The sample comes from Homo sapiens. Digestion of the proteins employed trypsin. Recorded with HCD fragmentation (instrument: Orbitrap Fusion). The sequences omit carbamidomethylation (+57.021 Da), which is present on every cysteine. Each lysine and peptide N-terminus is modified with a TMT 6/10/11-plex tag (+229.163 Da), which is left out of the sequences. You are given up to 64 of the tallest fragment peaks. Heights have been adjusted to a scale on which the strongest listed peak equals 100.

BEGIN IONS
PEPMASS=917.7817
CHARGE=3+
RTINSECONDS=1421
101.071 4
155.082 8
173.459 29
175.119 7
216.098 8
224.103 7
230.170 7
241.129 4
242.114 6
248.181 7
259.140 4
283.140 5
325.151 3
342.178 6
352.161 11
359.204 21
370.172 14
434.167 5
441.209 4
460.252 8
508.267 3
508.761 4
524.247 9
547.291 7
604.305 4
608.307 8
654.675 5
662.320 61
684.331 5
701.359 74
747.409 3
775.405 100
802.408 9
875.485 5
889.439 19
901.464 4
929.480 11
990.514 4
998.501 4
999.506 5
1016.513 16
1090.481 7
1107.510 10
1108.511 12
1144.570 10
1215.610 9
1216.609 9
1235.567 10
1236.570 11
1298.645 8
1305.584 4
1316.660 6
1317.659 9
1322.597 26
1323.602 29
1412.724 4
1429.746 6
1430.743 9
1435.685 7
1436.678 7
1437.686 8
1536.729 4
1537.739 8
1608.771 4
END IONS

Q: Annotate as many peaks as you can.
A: 101.07 (immonium Q); 155.08 (internal PG); 175.12 (y1); 216.10 (internal SQ); 224.10 (internal PGS-H2O); 230.17 (cleaved tag); 242.11 (internal PGS); 342.18 (y3-NH3); 359.20 (y3); 370.17 (internal PGSQ); 434.17 (internal SQW[Dioxidation]); 441.21 (internal PGSQA); 460.25 (y4); 547.29 (b3); 604.31 (y6); 662.32 (b4); 684.33 (y7-NH3); 701.36 (y7); 747.41 (a5); 775.41 (b5); 802.41 (y8); 889.44 (y9); 929.48 (b7); 998.50 (b8-H2O); 1016.51 (b8); 1090.48 (y10-NH3); 1107.51 (y10); 1108.51 (y10 isotope); 1144.57 (b9); 1215.61 (b10); 1216.61 (b10 isotope); 1235.57 (y11); 1236.57 (y11 isotope); 1298.65 (b11-H2O); 1305.58 (y12-NH3); 1316.66 (b11); 1317.66 (b11 isotope); 1322.60 (y12); 1323.60 (y12 isotope); 1412.72 (b12-NH3); 1429.75 (b12); 1430.74 (b12 isotope); 1435.69 (y13); 1436.68 (y13 isotope); 1437.69 (y13 2nd isotope); 1536.73 (y14)

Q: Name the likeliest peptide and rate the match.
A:
1. STEDLPGSQATLSQW[Dioxidation]STPGSTPSR - 0.90

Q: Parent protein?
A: Protein MENT (MENT, Q9BUN1), residues 161 to 184.

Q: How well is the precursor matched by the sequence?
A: Computed m/z 917.7805, giving +1.3 ppm error.

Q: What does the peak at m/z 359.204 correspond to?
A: Peak at m/z 359.204, assigned y3: the last 3 residues (PSR), charge 1+.

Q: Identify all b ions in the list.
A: b3, b4, b5, b7, b8, b9, b10, b11 and b12.